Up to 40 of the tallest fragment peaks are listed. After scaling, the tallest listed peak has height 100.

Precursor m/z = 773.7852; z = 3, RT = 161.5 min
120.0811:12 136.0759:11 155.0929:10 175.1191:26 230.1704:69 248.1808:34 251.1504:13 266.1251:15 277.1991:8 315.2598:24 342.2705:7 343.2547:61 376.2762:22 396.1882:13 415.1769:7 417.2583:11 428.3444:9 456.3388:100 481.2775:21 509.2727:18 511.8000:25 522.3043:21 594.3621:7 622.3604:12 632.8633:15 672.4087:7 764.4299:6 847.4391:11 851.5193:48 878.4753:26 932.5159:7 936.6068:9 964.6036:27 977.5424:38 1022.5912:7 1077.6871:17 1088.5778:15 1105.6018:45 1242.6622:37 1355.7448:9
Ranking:
#1 (tmt)-IIPPGSGIIHQVNLEYLAR (prob. 99%)
Modifications: a TMT 6/10/11-plex tag on the N-terminus; Molecular formula: C104[13C]4H176N27[15N]O28; Calculated mass: 2318.3313 Da; Matched intensity: 76%; Species: Homo sapiens; Precursor neutral mass: 2318.334 Da; Residues whose order the peaks leave open: P3-G7, L14-E15, Y16-A18
Fragment annotation:
120.0811 12 ?
136.0759 11 imm(Y)
155.0929 10 ?
175.1191 26 y1
230.1704 69 intact tag
248.1808 34 ?
251.1504 13 int(IH)
266.1251 15 int(HQ)
277.1991 8 ?
315.2598 24 a1
342.2705 7 ?
343.2547 61 b1
376.2762 22 ?
396.1882 13 int(PPGSG)
415.1769 7 ?
417.2583 11 ?
428.3444 9 a2
456.3388 100 b2
481.2775 21 ?
509.2727 18 int(PPGSGI)
511.8000 25 ?
522.3043 21 y4
594.3621 7 ?
622.3604 12 ?
632.8633 15 ?
672.4087 7 ?
764.4299 6 y6
847.4391 11 ?
851.5193 48 b7
878.4753 26 y7
932.5159 7 y17(2+)
936.6068 9 a8
964.6036 27 b8
977.5424 38 y8
1022.5912 7 ?
1077.6871 17 b9
1088.5778 15 y9-NH3
1105.6018 45 y9
1242.6622 37 y10
1355.7448 9 y11

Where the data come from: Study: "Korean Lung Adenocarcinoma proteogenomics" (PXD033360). The material is from Homo sapiens. Recorded for this sample: material: lung tissue; clinical group: never-smoker lung adenocarcinoma without EGFR or ALK alteration; extract: tryptic peptides, high-pH reversed-phase fraction, global proteome; fraction: 7. Digestion was done with trypsin. Which instrument and fragmentation? Q Exactive and HCD.